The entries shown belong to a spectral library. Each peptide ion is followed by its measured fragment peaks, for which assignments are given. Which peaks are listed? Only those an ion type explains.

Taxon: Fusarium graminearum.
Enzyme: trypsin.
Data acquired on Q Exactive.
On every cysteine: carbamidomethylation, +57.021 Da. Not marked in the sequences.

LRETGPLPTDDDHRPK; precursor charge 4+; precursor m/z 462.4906
129.103 75 y1-18
147.113 24 y1
171.113 94 internal-PT-28
199.108 41 internal-PT
217.082 28 internal-TD
226.155 22 y2-18
244.167 87 y2
253.166 46 b2-17
269.167 51 y4^2
294.167 40 internal-HR
318.677 39 b6-18^2
327.682 58 b6^2
360.842 59 y9^3
384.193 32 y6^2
400.269 62 y3
441.708 46 y7^2
483.226 89 b13^3
492.231 175 y8^2
520.302 26 y4-17
529.312 114 a5
531.754 124 y9-18^2
537.327 306 y4
539.296 49 b5-18
540.758 335 y9^2
544.191 89 internal-PTDDD
557.306 999 b5
597.304 26 y10^2
652.357 67 y5
654.359 29 b6
864.400 26 y7-18
865.400 26 y7-18 isotope
882.406 140 y7
965.454 41 y8-18
983.461 138 y8
Est. probability: 98%

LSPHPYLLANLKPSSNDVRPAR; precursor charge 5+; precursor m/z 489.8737
173.129 145 a2
175.119 117 y1
201.124 130 b2
207.125 87 internal-PH-28
233.129 163 internal-PY-28
235.119 369 internal-PH
261.124 216 internal-PY
299.172 57 internal-LAN
299.693 657 y5^2
304.140 49 internal-SPH-18
322.151 59 internal-SPH
343.210 98 y3
374.209 175 internal-PYL
501.194 105 internal-PSSND
501.261 59 y9^2
541.279 67 y10-17^2
549.788 999 y10^2
584.333 50 y16^3
584.670 68 y16^3 isotope
598.382 134 y5
613.836 132 y11^2
670.380 74 y12^2
671.041 110 y18^3
671.375 243 y18^3 isotope
695.349 67 b6
727.399 120 y13^2
727.899 144 y13^2 isotope
762.919 185 y14^2
763.421 231 y14^2 isotope
809.432 49 y7-18
819.462 128 y15^2
876.003 102 y16^2
1081.541 60 y10-17
1098.564 61 y10
Est. probability: 99%

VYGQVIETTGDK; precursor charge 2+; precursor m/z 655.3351
101.072 98 Imm-Q
102.056 20 Imm-E
129.103 81 y1-18
130.087 39 y1-17
136.076 999 Imm-Y
147.113 83 y1
159.077 34 internal-TG
185.165 16 internal-VI-28
186.088 166 internal-GQ
200.140 20 internal-QV-28
213.160 21 internal-VI
215.140 17 internal-IE-28
221.093 43 internal-YG
228.135 27 internal-QV
235.145 873 a2
243.135 28 internal-IE
262.140 33 y2
263.140 246 b2
285.156 109 internal-GQV
319.163 80 y3
320.161 70 b3
341.220 33 internal-QVI
349.151 155 internal-YGQ
375.151 24 internal-TTGD
402.198 18 y4-18
420.212 188 y4
448.220 110 b4
486.756 36 y9-18^2
503.247 26 y5-18
521.258 243 y5
632.291 69 y6-18
650.300 280 y6
745.373 29 y7-18
763.385 461 y7
844.435 18 y8-18
862.453 330 y8
973.496 38 b9-18
990.509 48 y9
1029.517 35 y10-18
1030.515 56 b10-18
1047.534 569 y10
1210.605 81 y11
Est. probability: 99%

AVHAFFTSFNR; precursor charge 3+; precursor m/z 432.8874
110.072 338 Imm-H
112.088 33 Imm-R-17
120.081 999 Imm-F
143.118 181 a2
158.093 44 y1-17
171.113 24 b2
175.120 216 y1
181.110 53 internal-HA-28
207.113 106 internal-SF-28
209.104 160 internal-HA
235.108 32 internal-SF
237.136 26 internal-VH
272.136 125 y2-17
289.163 156 y2
308.172 202 b3
351.217 26 a4
356.173 62 internal-HAF
379.210 221 b4
419.204 42 y3-17
436.232 304 y3
455.240 24 internal-VHAF
498.284 66 a5
503.241 25 internal-HAFF
505.253 27 y4-18
506.236 31 y4-17
523.264 487 y4
526.279 155 b5
606.305 27 y5-18
624.312 161 y5
645.353 26 a6
673.348 70 b6
753.367 28 y6-18
900.438 31 y7-18
971.478 21 y8-18
Est. probability: 99%